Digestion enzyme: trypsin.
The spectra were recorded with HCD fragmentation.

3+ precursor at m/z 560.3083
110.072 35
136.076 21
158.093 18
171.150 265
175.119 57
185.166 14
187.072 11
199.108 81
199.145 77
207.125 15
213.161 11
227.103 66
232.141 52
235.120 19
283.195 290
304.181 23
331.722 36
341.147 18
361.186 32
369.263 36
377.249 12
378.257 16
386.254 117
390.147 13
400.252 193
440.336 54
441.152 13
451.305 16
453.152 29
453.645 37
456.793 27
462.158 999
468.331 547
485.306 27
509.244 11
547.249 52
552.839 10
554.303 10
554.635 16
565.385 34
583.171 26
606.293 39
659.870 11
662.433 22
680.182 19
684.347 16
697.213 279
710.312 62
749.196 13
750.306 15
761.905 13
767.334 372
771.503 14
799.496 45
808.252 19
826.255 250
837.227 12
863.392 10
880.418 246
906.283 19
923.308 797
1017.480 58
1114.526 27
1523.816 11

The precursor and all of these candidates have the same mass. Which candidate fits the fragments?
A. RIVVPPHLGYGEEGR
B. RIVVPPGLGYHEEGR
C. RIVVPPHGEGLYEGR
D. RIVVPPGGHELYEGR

A, namely RIVVPPHLGYGEEGR. The matched b and y ions number 23 for A, 15 for B, 18 for C and 15 for D.

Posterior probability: 0.99
Explained peaks: y1 +R (175.119) | y2 +G (232.141) | y3 +E (361.186) | y5 +GE (547.249) | y6 +Y (710.312) | y7 +G (767.334) | y8 +L (880.418) | y9 +H (1017.480) | y9++ (509.244) | y10 +P (1114.526) | y11++ +P (606.293) | y14++ +IVV (761.905) | b3 +RIV (369.263) | b4 +V (468.331) | b5 +P (565.385) | b5++ (283.195) | b6 +P (662.433) | b6++ (331.722) | b7 +H (799.496) | b7++ (400.252) | b8++ +L (456.793) | b9++ +G (485.306) | b12++ +YGE (659.870) | y1-NH3 (158.093) | y7-NH3 (750.306) | y8-NH3 (863.392) | b4-NH3 (451.305) | a4 (440.336) | a7 (771.503) | p-H2O+++ (554.303) | p-NH3+++ (554.635) | int VV-CO (171.150) | int IV-CO (185.166) | int GE (187.072) | int VV (199.145) | int PH-CO (207.125) | int IV (213.161) | int PH (235.120) | H immonium (110.072) | Y immonium (136.076)